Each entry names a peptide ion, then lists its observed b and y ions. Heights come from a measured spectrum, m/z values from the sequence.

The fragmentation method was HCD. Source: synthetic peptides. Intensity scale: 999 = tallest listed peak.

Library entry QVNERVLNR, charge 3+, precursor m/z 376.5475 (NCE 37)
175.119 684 y1
228.134 44 b2
289.162 390 y2
329.211 338 y5^2
393.733 257 y6^2
402.246 707 y3
450.754 999 y7^2
477.262 25 b8^2
500.288 255 y8^2
501.314 670 y4
726.389 116 b6

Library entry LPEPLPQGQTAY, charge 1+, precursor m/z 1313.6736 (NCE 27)
182.081 1 y1
211.144 18 b2
253.118 1 y2
340.187 19 b3
354.166 6 y3
437.239 52 b4
482.225 5 y4
539.246 16 y5
550.324 95 b5
647.376 14 b6
667.305 9 y6
764.357 999 y7
775.435 119 b7
832.456 43 b8
877.441 26 y8
960.515 104 b9
974.494 368 y9
1061.563 58 b10
1103.537 36 y10
1132.600 95 b11
1200.589 75 y11

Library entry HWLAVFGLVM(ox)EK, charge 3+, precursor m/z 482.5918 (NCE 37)
147.113 237 y1
261.633 25 y4^2
276.155 210 y2
318.175 100 y5^2
324.146 943 b2
420.220 103 y7^2
423.191 580 y3
437.230 503 b3
508.267 999 b4
522.259 462 y4
607.335 553 b5
635.343 169 y5
692.365 508 y6
811.425 41 b7
839.433 80 y7

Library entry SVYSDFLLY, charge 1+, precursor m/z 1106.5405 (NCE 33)
182.081 102 y1
187.108 999 b2
295.165 487 y2
350.171 887 b3
408.249 36 y3
437.203 176 b4
552.230 909 b5
699.298 548 b6
812.383 208 b7
925.467 24 b8

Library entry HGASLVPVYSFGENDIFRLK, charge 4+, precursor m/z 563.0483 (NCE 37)
147.113 149 y1
195.088 147 b2
260.197 74 y2
266.125 125 b3
353.157 244 b4
416.298 105 y3
466.241 750 b5
546.296 101 y9^2
563.366 999 y4
565.309 660 b6
619.830 135 y10^2
663.346 176 y11^2
676.450 198 y5
744.878 200 y12^2
761.430 68 b8
791.477 160 y6
794.412 87 y13^2
842.938 87 y14^2
905.520 234 y7
1034.563 81 y8
1091.584 310 y9
1238.653 126 y10
1325.685 183 y11
1488.748 95 y12

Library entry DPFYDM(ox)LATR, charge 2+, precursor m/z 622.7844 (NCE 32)
175.119 181 y1
213.087 679 b2
276.167 140 y2
304.165 18 y5^2
347.204 227 y3
360.155 571 b3
361.679 7 y6^2
443.210 45 y7^2
460.288 185 y4
516.745 45 y8^2
523.219 102 b4
565.271 278 y9^2
607.323 320 y5
638.246 32 b5
722.350 835 y6
785.281 21 b6
885.413 999 y7
1032.482 431 y8

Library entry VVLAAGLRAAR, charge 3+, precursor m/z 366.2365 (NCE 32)
175.119 135 y1
199.144 91 b2
246.156 11 y2
312.228 3 b3
317.193 36 y3
322.204 25 y6^2
357.722 86 y7^2
393.241 276 y8^2
449.783 999 y9^2
499.317 269 y10^2
643.400 13 y6
714.437 27 y7
785.474 27 y8

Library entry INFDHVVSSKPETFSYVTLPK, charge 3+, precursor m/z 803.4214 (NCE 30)
147.113 110 y1
228.134 197 b2
244.166 999 y2
357.250 84 y3
375.203 17 b3
458.297 71 y4
490.230 41 b4
557.366 27 y5
564.296 30 b10^2
612.822 20 b11^2
627.289 152 b5
641.340 276 y11^2
677.344 33 b12^2
705.387 42 y12^2
720.429 39 y6
726.357 248 b6
748.903 15 y13^2
792.419 73 y14^2
807.461 91 y7
825.425 239 b7
841.954 101 y15^2
844.918 32 b15^2
891.488 55 y16^2
912.457 81 b8
926.449 48 b16^2
954.529 72 y8
960.017 36 y17^2
975.983 31 b17^2
999.489 65 b9
1026.507 52 b18^2
1055.577 125 y9
1083.049 20 b19^2
1091.065 46 y19^2
1127.584 114 b10
1148.086 30 y20^2
1184.620 54 y10
1281.672 194 y11

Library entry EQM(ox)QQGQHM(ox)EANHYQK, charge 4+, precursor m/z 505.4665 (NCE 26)
147.113 79 y1
258.108 85 b2
275.171 27 y2
288.150 31 y4^2
380.690 53 y6^2
391.842 78 y9^3
438.235 97 y3
453.535 983 y11^3
492.204 127 b8^2
496.221 448 y12^3
518.729 105 y8^2
538.907 354 y13^3
575.294 49 y4
587.259 256 y9^2
587.919 999 y14^3
624.918 63 b15^3
679.799 233 y11^2
689.337 65 y5
743.828 91 y12^2
791.312 23 b13^2

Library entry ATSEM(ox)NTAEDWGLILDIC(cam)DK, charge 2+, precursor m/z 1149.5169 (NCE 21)
422.170 735 y3
535.254 492 y4
650.281 709 y5
763.365 999 y6
876.450 806 y7
951.372 226 b9
955.437 263 y16^2
989.534 299 y8
1019.958 317 y17^2
1046.555 844 y9
1066.399 260 b10
1232.634 379 y10
1252.479 376 b11
1347.661 466 y11
1535.668 395 b14
1547.741 326 y13
1648.789 395 y14

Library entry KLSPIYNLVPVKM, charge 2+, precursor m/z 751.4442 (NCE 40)
150.058 21 y1
242.186 157 b2
278.153 999 y2
329.218 180 b3
377.222 84 y3
408.734 24 b7^2
474.274 511 y4
539.355 108 b5
573.343 197 y5
702.419 90 b6
800.470 32 y7
816.461 177 b7
929.545 191 b8
1028.614 110 b9

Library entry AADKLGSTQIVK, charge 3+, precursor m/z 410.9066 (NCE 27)
143.081 408 b2
147.113 404 y1
246.181 245 y2
294.689 28 y5^2
359.265 163 y3
487.306 410 y9^2
499.287 82 b5
544.819 729 y10^2
556.309 70 b6
580.338 864 y11^2
588.372 94 y5
643.341 44 b7
675.404 153 y6
732.425 999 y7
845.509 790 y8
872.447 75 b9

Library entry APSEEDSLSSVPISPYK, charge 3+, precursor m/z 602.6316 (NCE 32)
147.113 96 y1
169.097 63 b2
256.129 42 b3
310.176 40 y2
352.703 354 y6^2
385.172 34 b4
407.229 315 y3
494.261 289 y4
514.214 44 b5
607.345 81 y5
629.241 56 b6
704.398 999 y6
716.273 95 b7
803.466 9 y7
829.357 86 b8
890.498 16 y8
916.389 15 b9
977.530 35 y9
1003.421 14 b10

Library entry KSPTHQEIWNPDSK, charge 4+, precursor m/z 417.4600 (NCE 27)
147.113 156 y1
157.097 16 b3^2
216.134 170 b2
223.616 656 y4^2
234.145 647 y2
276.150 34 b5^2
313.187 18 b3
340.180 92 b6^2
349.172 199 y3
369.858 30 b9^3
404.701 751 b7^2
430.219 70 y7^2
446.225 999 y4
461.243 635 b8^2
507.576 83 b13^3
551.294 67 b5
554.283 169 b9^2
560.267 119 y5
611.304 98 b10^2
746.347 25 y6
808.395 143 b7
921.479 140 b8